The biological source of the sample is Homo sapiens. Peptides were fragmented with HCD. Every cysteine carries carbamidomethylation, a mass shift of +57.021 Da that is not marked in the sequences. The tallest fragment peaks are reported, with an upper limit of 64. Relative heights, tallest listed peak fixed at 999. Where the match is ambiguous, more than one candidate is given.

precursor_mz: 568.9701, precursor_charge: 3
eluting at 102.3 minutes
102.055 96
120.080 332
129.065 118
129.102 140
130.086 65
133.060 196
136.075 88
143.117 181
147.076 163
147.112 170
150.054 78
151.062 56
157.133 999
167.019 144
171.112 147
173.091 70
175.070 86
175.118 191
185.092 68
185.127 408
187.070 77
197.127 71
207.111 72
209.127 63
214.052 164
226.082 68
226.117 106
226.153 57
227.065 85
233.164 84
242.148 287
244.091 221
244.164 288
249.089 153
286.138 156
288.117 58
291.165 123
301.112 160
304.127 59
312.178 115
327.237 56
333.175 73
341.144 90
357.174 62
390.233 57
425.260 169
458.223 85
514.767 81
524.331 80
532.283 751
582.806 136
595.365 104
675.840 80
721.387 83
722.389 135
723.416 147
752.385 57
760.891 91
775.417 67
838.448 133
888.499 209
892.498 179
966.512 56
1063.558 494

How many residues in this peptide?
Number of residues: 16.

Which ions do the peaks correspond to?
{"y1+ +R": 175.118, "y2+ +H": 312.178, "y3+ +L": 425.260, "y4+ +V": 524.331, "y5+ +A": 595.365, "y6+ +Q": 723.416, "y7+ +D": 838.448, "y8+ +Q": 966.512, "y9+ +P": 1063.558, "y9++": 532.283, "y10++ +T": 582.806, "y12++ +DA": 675.840, "y14++ +GL": 760.891, "b2+ +AL": 185.127, "b3+ +G": 242.148, "y14-NH3++": 752.385, "b8-H2O+": 721.387, "a2+": 157.133, "int. LG-CO": 143.117, "int. LG": 171.112, "int. AT": 173.091, "int. DA": 187.070, "int. PQ": 226.117, "int. QD": 244.091, "int. GLD": 286.138, "int. DAT": 288.117, "int. PQD": 341.144, "int. GLDA": 357.174}

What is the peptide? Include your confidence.
ALGLDATPQDQAVLHR [0.99]

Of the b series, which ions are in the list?
b2 and b3.